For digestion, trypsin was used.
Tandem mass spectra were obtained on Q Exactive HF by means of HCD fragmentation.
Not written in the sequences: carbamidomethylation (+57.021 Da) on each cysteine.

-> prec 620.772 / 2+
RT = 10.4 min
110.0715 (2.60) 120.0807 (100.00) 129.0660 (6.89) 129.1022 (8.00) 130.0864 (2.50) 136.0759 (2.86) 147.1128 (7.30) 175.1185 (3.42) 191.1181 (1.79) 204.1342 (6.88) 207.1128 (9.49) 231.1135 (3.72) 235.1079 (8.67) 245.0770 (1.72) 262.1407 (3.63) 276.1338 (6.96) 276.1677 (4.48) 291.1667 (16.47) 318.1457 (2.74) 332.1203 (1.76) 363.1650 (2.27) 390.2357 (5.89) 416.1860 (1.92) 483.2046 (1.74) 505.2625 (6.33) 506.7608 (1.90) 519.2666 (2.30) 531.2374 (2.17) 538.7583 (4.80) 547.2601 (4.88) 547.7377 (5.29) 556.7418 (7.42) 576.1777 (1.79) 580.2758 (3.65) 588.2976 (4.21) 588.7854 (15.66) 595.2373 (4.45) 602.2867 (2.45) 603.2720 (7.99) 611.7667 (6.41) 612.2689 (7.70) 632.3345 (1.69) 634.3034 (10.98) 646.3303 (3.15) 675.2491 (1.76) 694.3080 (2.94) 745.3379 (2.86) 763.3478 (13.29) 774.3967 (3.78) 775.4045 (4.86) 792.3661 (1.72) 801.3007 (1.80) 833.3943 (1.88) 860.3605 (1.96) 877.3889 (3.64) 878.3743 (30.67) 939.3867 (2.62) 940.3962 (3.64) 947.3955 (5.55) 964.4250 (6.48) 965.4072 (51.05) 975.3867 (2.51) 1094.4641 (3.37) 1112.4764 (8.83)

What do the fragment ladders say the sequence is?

A neutral mass of 1239.529 Da follows from the precursor at m/z 620.772 with charge 2+.

The y-ion series, read from the C-terminus, with a start of 19.018 (water plus a proton):
y1 147.1128: +128.0950 = K
y2 204.1342: +57.0214 = G
y3 291.1667: +87.0325 = S
y4 390.2357: +99.0690 = V
y5 505.2625: +115.0268 = D
y6 634.3034: +129.0409 = E
y7 763.3478: +129.0444 = E
y8 878.3743: +115.0265 = a gap consistent with D
y9 965.4072: +87.0329 = S
y10 1112.4764: +147.0692 = F
Delta mass, final y ion to intact peptide (MH+): 128.06 = a gap (could be Q, or A + G, in either order)

Reading the b ions from the N-terminus, with a proton (1.007) as the start:
b? 129.0660: +128.0587 = a gap (could be Q, or A + G, in either order)
b? 276.1338: +147.0678 = F
b? 363.1650: +87.0312 = S

Sequence with mass gaps: (128.0587 Da)FS(115.0265 Da)EEDVSGK.

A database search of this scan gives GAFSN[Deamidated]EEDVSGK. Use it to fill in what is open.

128.0587 Da is GA, whose residues add up to 128.059.
115.0265 Da is N[Deamidated], whose residues add up to 115.027.
Calculated mass 1239.526 Da; observed 1239.529 Da.

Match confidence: 99%
Annotation:
120.08 → imm F
965.41 → y9
878.37 → y8
291.17 → y3
763.35 → y7
634.30 → y6
207.11 → int. FS-CO
1112.48 → y10
235.11 → int. FS
129.10 → y1-H2O
612.27 → parent-H2O^2+i
556.74 → y10^2
147.11 → y1
276.13 → b3
129.07 → b2
204.13 → y2
611.77 → parent-H2O^2
505.26 → y5
390.24 → y4
947.40 → y9-H2O
547.74 → y10-H2O^2
1094.46 → y10-H2O
745.34 → y7-H2O
130.09 → y1-NH3
363.17 → b4
860.36 → y8-H2O
483.20 → y9^2
245.08 → int. N[Deamidated]E